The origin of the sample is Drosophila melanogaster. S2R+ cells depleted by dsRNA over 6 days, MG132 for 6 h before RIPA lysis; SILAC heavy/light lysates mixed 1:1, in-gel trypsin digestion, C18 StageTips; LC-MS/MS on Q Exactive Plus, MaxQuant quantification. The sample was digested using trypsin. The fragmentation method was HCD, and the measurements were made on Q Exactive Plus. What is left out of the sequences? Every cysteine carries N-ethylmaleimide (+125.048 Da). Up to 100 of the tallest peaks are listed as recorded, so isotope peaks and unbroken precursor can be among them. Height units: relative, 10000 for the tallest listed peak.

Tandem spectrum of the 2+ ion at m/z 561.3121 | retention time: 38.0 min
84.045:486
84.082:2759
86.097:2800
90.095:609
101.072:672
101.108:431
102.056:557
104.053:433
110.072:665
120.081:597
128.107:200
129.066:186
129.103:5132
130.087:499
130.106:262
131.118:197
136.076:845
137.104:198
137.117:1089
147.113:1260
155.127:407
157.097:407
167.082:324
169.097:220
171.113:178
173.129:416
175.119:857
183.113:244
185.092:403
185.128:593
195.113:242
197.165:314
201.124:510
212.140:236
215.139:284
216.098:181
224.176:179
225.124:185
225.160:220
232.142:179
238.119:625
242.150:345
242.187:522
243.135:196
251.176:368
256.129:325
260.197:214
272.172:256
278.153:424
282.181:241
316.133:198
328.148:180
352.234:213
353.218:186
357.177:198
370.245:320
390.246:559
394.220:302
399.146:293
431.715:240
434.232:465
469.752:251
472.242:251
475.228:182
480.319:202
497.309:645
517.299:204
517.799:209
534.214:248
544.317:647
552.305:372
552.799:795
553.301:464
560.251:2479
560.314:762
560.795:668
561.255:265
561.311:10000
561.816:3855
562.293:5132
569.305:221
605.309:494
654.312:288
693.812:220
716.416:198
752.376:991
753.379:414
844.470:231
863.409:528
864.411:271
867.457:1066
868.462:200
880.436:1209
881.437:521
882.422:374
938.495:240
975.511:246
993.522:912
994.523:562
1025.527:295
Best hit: KLQFAQQMK
Match confidence: 99%
Mods: none; Chemical formula: C50H84N14O13S; Precursor error: +3.0 ppm; Bonds covered: 7 of 8; From protein: PTB domain-containing adapter protein ced-6 (ced-6, Q7JUY7); Species: Drosophila melanogaster; Observed mass: 1120.610 Da
Peak annotations:
84.045  immonium Q-17
84.082  immonium K-17
86.097  immonium L/I
101.072  immonium Q
101.108  a1
104.053  immonium M
120.081  immonium F
129.103  y1-18
130.087  y1-17
130.106  y1-18 iso1
147.113  y1
224.176  b2-18
225.160  b2-17
242.187  b2
278.153  y2
352.234  b3-18
353.218  b3-17
370.245  b3
475.228  internal QFAQ
552.305  precursor-18(2+)
552.799  precursor-17(2+)
553.301  precursor-17(2+) iso1
561.311  precursor(2+)
561.816  precursor(2+) iso1
605.309  y5
716.416  b6
752.376  y6
753.379  y6 iso1
844.470  b7
863.409  y7-17
864.411  y7-17 iso1
880.436  y7
881.437  y7 iso1
975.511  b8
993.522  y8
994.523  y8 iso1